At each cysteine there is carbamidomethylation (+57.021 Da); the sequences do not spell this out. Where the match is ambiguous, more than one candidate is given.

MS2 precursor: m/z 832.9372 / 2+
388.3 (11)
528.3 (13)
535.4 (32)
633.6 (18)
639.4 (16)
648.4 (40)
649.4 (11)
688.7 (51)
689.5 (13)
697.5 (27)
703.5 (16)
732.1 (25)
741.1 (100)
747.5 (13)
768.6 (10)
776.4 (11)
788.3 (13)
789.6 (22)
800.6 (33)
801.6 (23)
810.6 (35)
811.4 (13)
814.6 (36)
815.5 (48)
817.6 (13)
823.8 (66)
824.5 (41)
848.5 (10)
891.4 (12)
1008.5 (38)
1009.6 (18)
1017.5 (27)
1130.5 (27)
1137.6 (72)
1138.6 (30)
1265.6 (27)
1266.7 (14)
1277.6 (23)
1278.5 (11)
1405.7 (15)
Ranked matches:
* SPSQKECTVLFQIK (prob. 99%)
Modified residues: only the fixed ones
Precursor mass error: -0.3 ppm
Matched intensity: 67%
Backbone bonds with an ion: 12 of 13
Residues whose order the peaks leave open: I13-K14
Interpreted peaks:
388.3 (11) [y_3]
528.3 (13) [b_5]
535.4 (32) [y_4]
633.6 (18) [y_10(2+)]
639.4 (16) [b_6-H2O or b_11(2+)]
648.4 (40) [y_5]
649.4 (11) [y_5 13C]
688.7 (51) [n/a]
689.5 (13) [n/a]
697.5 (27) [y_11(2+)]
703.5 (16) [b_12(2+)]
732.1 (25) [y_12-H2O(2+)]
741.1 (100) [y_12(2+)]
747.5 (13) [y_6]
768.6 (10) [n/a]
776.4 (11) [n/a]
788.3 (13) [n/a]
789.6 (22) [y_13(2+)]
800.6 (33) [n/a]
801.6 (23) [n/a]
810.6 (35) [n/a]
811.4 (13) [n/a]
814.6 (36) [n/a]
815.5 (48) [n/a]
817.6 (13) [n/a]
823.8 (66) [parent-H2O(2+)]
824.5 (41) [n/a]
848.5 (10) [y_7]
891.4 (12) [n/a]
1008.5 (38) [y_8]
1009.6 (18) [y_8 13C]
1017.5 (27) [b_9]
1130.5 (27) [b_10]
1137.6 (72) [y_9]
1138.6 (30) [y_9 13C]
1265.6 (27) [y_10]
1266.7 (14) [y_10 13C]
1277.6 (23) [b_11]
1278.5 (11) [b_11 13C]
1405.7 (15) [b_12]

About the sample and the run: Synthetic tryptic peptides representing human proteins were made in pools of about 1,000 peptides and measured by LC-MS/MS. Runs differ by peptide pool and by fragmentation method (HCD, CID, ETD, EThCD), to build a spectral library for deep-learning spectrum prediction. Sample details: run type: standard; material: synthetic tryptic peptide pool. Acquisition details: instrument Orbitrap Fusion ETD, fragmentation CID. MS2 resolution: low (0.5 m/z tolerance). These are synthetic peptides, not a digest.